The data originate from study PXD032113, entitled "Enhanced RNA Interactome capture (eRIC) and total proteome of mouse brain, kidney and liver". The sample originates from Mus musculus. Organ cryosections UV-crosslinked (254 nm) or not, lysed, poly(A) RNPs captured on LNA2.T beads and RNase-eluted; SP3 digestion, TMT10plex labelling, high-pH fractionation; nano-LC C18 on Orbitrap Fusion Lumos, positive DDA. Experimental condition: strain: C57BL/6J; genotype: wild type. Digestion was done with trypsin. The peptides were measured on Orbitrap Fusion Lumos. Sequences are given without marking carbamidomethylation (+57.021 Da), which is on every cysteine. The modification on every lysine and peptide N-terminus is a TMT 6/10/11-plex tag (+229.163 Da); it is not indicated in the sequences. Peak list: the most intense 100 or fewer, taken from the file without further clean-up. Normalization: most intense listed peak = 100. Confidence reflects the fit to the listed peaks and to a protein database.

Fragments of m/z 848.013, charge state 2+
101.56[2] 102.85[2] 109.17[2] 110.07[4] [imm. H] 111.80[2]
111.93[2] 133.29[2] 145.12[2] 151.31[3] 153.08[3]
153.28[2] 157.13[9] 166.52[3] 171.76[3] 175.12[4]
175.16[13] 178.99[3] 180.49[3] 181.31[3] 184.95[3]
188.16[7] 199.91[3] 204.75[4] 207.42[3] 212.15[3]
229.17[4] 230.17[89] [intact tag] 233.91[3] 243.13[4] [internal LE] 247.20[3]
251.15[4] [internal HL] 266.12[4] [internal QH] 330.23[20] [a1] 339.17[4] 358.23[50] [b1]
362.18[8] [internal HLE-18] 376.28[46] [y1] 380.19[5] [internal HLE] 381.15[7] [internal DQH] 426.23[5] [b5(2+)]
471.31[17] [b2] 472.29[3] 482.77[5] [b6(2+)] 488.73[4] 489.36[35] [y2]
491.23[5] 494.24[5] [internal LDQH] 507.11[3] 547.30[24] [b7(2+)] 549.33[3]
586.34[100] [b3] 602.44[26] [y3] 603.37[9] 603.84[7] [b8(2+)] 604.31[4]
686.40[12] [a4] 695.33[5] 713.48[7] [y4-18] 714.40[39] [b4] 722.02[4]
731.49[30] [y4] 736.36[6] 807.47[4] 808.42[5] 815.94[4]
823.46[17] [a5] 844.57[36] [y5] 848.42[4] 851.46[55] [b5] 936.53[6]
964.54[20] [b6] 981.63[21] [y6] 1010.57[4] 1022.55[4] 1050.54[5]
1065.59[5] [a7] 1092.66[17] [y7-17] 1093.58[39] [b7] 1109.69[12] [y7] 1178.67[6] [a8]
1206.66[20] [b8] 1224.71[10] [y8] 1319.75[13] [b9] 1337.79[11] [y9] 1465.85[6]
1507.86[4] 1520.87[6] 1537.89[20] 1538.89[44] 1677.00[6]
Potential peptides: {"QLDQHLEILK": 0.99}
Modified residues: only the fixed ones; Monoisotopic mass: 1694.0133 Da; Intensity explained: 76%; Backbone bonds with an ion: 9 of 9; From protein: Laminin subunit beta-2 (Lamb2, Q61292); Protein positions: 1314-1323; Order not shown by the fragments: none